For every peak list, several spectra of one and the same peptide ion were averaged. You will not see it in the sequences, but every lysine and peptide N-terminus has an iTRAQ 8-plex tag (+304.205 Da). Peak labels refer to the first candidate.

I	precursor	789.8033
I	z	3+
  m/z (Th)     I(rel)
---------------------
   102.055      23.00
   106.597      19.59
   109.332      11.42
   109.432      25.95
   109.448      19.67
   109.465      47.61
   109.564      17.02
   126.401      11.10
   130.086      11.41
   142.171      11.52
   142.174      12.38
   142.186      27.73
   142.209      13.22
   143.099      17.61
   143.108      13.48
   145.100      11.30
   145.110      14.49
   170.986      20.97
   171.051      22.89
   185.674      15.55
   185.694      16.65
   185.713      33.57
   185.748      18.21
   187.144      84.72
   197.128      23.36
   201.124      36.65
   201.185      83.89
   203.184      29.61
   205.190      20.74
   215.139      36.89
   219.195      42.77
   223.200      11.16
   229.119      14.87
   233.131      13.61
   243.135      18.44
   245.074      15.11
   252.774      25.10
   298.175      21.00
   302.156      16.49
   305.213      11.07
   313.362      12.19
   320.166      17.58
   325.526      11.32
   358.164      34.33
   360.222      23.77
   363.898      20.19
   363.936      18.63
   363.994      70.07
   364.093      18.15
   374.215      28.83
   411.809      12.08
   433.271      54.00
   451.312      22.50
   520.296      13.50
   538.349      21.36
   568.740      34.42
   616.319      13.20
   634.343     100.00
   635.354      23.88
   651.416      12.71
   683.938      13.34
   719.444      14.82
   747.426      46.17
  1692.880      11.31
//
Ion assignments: 451.312 (y1), 538.349 (y2), 651.416 (y3), 433.271 (b1), 520.296 (b2), 634.343 (b3), 747.426 (b4), 616.319 (b3-H2O), 102.055 (immonium E), 305.213 (cleaved tag), 635.354 (b3 isotope)
What it could be: {"QSNILEDLATLTLLSK": "probable, 90%"}
PTMs: only the fixed ones
Chemical formula: C91[13C]14H183N25[15N]2O33
Backbone bonds with an ion: 7 of 15
Protein: Coatomer subunit delta (At5g05010, Q93Y22)
Species: Arabidopsis thaliana
Order not fixed by the main ion series: L5-L13

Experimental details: The sample was taken from Arabidopsis thaliana. Fragment ions were generated by HCD.